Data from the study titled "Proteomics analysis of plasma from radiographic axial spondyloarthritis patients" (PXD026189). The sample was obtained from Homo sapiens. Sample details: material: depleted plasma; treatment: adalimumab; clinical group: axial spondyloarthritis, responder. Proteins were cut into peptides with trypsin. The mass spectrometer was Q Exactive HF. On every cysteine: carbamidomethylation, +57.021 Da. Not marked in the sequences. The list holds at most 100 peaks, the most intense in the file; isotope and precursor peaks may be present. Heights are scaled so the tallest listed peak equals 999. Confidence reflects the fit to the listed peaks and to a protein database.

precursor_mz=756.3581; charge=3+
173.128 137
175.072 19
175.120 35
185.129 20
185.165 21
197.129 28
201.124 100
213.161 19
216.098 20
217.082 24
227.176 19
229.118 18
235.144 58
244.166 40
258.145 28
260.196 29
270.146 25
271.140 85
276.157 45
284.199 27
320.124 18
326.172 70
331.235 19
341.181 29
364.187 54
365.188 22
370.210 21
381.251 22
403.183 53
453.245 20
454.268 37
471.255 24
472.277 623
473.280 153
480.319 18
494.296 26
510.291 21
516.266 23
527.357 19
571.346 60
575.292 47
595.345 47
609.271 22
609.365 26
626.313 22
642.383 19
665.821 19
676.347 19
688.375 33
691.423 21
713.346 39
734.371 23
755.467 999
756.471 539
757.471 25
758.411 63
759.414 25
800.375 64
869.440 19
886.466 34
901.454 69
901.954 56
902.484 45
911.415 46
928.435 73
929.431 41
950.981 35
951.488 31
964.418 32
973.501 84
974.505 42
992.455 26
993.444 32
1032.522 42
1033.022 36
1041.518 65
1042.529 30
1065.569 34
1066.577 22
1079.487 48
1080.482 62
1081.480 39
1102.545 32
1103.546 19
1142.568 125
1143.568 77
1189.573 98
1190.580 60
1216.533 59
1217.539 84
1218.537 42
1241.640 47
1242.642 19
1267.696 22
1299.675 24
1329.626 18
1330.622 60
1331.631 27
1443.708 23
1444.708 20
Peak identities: 260.196: y2; 331.235: y3; 494.296: y4; 595.345: y5; 758.411: y6; 886.466: y7; 973.501: y8; 1102.545: y9; 1189.573: y10; 175.072: b2; 403.183: b4; 516.266: b5; 964.418: b9; 869.440: y7-NH3; 270.146: b3-H2O; 759.414: y6 iso1; 974.505: y8 iso1; 1103.546: y9 iso1; 1190.580: y10 iso1
Suggested sequence: SSIDIEN[Deamidated]GFISESQYTYALK as its M+1 isotope
ID confidence: probable, 90%
Formula: C101H152N22O37 | Bonds covered: 13 of 19 | Organism: Homo sapiens | Order not shown by the fragments: I3-D4, E6-F9, L19-K20